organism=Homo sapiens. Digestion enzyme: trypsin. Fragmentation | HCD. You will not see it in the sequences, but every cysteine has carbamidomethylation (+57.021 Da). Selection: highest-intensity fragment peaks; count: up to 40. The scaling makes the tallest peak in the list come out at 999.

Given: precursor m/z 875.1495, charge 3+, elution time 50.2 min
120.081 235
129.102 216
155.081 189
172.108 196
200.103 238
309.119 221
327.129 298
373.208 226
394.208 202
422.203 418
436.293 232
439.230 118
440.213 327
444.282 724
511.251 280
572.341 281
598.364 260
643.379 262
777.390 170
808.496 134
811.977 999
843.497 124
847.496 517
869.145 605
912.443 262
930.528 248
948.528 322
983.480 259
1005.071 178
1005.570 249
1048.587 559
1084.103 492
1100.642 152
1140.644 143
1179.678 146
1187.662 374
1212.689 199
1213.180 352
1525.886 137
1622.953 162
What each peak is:
129.102  y1-H2O
172.108  a2
200.103  b2
327.129  b4-NH3
436.293  int(PPLK)
439.230  b5-H2O
440.213  b5-NH3
444.282  y4
511.251  b6-NH3
572.341  y6
643.379  y7
811.977  y17(2+)
843.497  y9
847.496  y18(2+)
869.145  p-H2O(3+)
912.443  b10-H2O
930.528  y10
948.528  y20(2+)
983.480  b11-H2O
1005.071  y21(2+)
1005.570  y21(2+)+i
1048.587  y22(2+)
1084.103  y23(2+)
1100.642  y12
1140.644  y24(2+)
1187.662  y13
1525.886  y16
1622.953  y17
Peptide candidates:
1. QAGSLASLSDAPPLKSGLSSLAGAPSLK (99%)
Elemental formula: C114H195N31O39; Calculated monoisotopic mass: 2622.4228 Da; Mass error: +1.5 ppm; Share of listed intensity explained: 76%; Bond coverage: 16 of 27; Protein's organism: Homo sapiens; Observed mass: 2622.427 Da